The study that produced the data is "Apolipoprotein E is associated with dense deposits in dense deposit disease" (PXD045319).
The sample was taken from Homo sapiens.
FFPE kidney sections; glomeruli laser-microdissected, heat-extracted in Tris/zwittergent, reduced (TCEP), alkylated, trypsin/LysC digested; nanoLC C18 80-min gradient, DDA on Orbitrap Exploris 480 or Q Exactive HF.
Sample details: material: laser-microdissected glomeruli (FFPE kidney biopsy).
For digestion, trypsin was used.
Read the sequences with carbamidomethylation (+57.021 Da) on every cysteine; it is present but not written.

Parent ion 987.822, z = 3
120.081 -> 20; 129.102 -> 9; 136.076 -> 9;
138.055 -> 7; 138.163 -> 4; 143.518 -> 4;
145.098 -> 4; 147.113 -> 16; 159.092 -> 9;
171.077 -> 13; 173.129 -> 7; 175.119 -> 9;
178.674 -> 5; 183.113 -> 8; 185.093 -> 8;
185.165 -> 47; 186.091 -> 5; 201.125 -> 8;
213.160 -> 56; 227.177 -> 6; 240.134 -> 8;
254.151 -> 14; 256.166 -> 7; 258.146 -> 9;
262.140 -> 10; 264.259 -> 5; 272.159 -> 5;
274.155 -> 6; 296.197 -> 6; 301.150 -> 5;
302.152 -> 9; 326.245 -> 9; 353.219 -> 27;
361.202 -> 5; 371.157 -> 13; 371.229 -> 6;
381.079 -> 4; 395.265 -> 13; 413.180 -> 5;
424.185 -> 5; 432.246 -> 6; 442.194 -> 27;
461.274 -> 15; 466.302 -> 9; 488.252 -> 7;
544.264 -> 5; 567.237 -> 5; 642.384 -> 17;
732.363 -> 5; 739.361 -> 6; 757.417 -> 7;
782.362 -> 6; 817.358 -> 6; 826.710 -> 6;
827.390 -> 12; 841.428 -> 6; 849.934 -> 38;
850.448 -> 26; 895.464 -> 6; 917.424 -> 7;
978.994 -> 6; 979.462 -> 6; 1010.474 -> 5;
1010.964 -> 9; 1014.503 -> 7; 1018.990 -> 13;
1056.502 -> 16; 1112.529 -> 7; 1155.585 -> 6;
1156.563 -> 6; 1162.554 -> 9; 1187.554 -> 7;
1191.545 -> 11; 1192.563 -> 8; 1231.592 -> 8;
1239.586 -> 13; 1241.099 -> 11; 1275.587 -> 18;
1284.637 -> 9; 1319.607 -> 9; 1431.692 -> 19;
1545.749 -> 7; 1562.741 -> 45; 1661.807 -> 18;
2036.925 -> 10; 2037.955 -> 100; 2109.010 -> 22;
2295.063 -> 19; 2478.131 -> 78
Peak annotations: y1 +K = 147.113 | y4 +NSL = 461.274 | y6 +YD = 739.361 | y7 +K(+27.99) = 895.464 | y10 +NHE = 1275.587 | y12 +GV = 1431.692 | y13 +M = 1562.741 | y14 +V = 1661.807 | y17 +PMF = 2036.925 | y17²⁺ = 1018.990 | y22 = 2478.131 | y22²⁺ = 1239.586 | b2 +VI = 213.160 | b3 +I = 326.245 | y1-H2O = 129.102 | y17-NH3²⁺ = 1010.474 | b4-H2O = 395.265 | b5-H2O = 466.302 | a2 = 185.165 | int. ISA-H2O = 254.151 | int. ISA = 272.159 | int. PSAD = 371.157 | int. PSADA = 442.194 | imm. F = 120.081 | imm. Y = 136.076
Top hit: VIISAPSADAPMFVMGVNHEK(+27.99)YDNSLK
Conf.: low
Neutral mass: 2960.444 Da